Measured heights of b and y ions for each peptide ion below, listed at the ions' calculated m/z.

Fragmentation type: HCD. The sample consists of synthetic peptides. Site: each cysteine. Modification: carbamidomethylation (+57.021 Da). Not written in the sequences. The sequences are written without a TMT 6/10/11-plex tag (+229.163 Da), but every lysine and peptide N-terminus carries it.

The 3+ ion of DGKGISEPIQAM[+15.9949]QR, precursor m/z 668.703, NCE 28
mass:175.1190 | height:16 | label:y(1)
mass:303.1775 | height:2 | label:y(2)
mass:345.1971 | height:20 | label:b(1)
mass:380.2419 | height:6 | label:b(3)^2
mass:408.7526 | height:4 | label:b(4)^2
mass:430.2263 | height:9 | label:y(7)^2
mass:465.2946 | height:33 | label:b(5)^2
mass:508.8107 | height:13 | label:b(6)^2
mass:521.2501 | height:4 | label:y(4)
mass:573.3320 | height:100 | label:b(7)^2
mass:621.8583 | height:10 | label:b(8)^2
mass:649.3086 | height:8 | label:y(5)
mass:678.4004 | height:23 | label:b(9)^2
mass:742.4297 | height:27 | label:b(10)^2
mass:777.9482 | height:17 | label:b(11)^2
mass:830.4561 | height:19 | label:y(13)^2
mass:851.4659 | height:5 | label:b(12)^2
mass:859.4454 | height:23 | label:y(7)
mass:915.4952 | height:7 | label:b(13)^2
mass:988.4880 | height:5 | label:y(8)
mass:1075.5200 | height:6 | label:y(9)

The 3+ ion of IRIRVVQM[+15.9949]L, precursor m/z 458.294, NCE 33
mass:132.1019 | height:30 | label:y(1)
mass:250.1813 | height:15 | label:b(2)^2
mass:279.1373 | height:12 | label:y(2)
mass:384.7739 | height:18 | label:b(4)^2
mass:434.3081 | height:9 | label:b(5)^2
mass:483.8423 | height:45 | label:b(6)^2
mass:547.8716 | height:100 | label:b(7)^2
mass:621.3893 | height:15 | label:b(8)^2

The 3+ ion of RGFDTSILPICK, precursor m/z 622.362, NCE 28
mass:268.6568 | height:1 | label:y(2)^2
mass:325.1989 | height:1 | label:y(3)^2
mass:353.1977 | height:17 | label:b(4)^2
mass:373.7253 | height:56 | label:y(4)^2
mass:376.2757 | height:5 | label:y(1)
mass:403.7216 | height:1 | label:b(5)^2
mass:430.2673 | height:11 | label:y(5)^2
mass:447.2375 | height:7 | label:b(6)^2
mass:503.7796 | height:35 | label:b(7)^2
mass:536.3064 | height:21 | label:y(2)
mass:560.3217 | height:100 | label:b(8)^2
mass:608.8480 | height:8 | label:b(9)^2
mass:649.3904 | height:7 | label:y(3)
mass:665.3900 | height:7 | label:b(10)^2
mass:705.3881 | height:1 | label:b(4)
mass:746.4432 | height:57 | label:y(4)
mass:859.5273 | height:4 | label:y(5)
mass:893.4678 | height:2 | label:b(6)
mass:1006.5519 | height:7 | label:b(7)
mass:1119.6360 | height:12 | label:b(8)
mass:1160.6910 | height:2 | label:y(8)

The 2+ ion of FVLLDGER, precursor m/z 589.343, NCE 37
mass:175.1190 | height:40 | label:y(1)
mass:304.1616 | height:1 | label:y(2)
mass:361.1830 | height:100 | label:y(3)
mass:377.2386 | height:24 | label:b(1)
mass:476.2100 | height:3 | label:y(4)
mass:476.3070 | height:27 | label:b(2)
mass:702.3781 | height:6 | label:y(6)
mass:702.4752 | height:11 | label:b(4)
mass:801.4465 | height:12 | label:y(7)
mass:817.5021 | height:47 | label:b(5)
mass:874.5236 | height:8 | label:b(6)
mass:1003.5662 | height:9 | label:b(7)

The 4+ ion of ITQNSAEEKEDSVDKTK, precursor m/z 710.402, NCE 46
mass:343.2543 | height:100 | label:b(1)
mass:376.2757 | height:75 | label:y(1)
mass:417.7943 | height:65 | label:y(3)^2
mass:444.3019 | height:54 | label:b(2)
mass:475.3078 | height:8 | label:y(4)^2
mass:477.3234 | height:55 | label:y(2)
mass:524.8420 | height:3 | label:y(5)^2
mass:568.3580 | height:27 | label:y(6)^2
mass:572.3605 | height:45 | label:b(3)
mass:579.6835 | height:3 | label:y(9)^3
mass:622.6978 | height:2 | label:y(10)^3
mass:625.8715 | height:6 | label:y(7)^2
mass:686.4034 | height:38 | label:b(4)
mass:690.3928 | height:6 | label:y(8)^2
mass:718.4017 | height:1 | label:y(13)^3
mass:730.4115 | height:3 | label:b(9)^2
mass:756.4160 | height:3 | label:y(14)^3
mass:773.4355 | height:30 | label:b(5)
mass:794.9328 | height:2 | label:b(10)^2
mass:834.5813 | height:28 | label:y(3)
mass:844.4726 | height:17 | label:b(6)
mass:852.4462 | height:12 | label:b(11)^2
mass:869.0217 | height:3 | label:y(9)^2
mass:895.9623 | height:3 | label:b(12)^2
mass:949.6083 | height:12 | label:y(4)
mass:973.5152 | height:19 | label:b(7)
mass:1003.0099 | height:7 | label:b(14)^2
mass:1048.6766 | height:3 | label:y(5)
mass:1102.5577 | height:12 | label:b(8)
mass:1135.7087 | height:9 | label:y(6)
mass:1250.7356 | height:5 | label:y(7)
mass:1379.7782 | height:4 | label:y(8)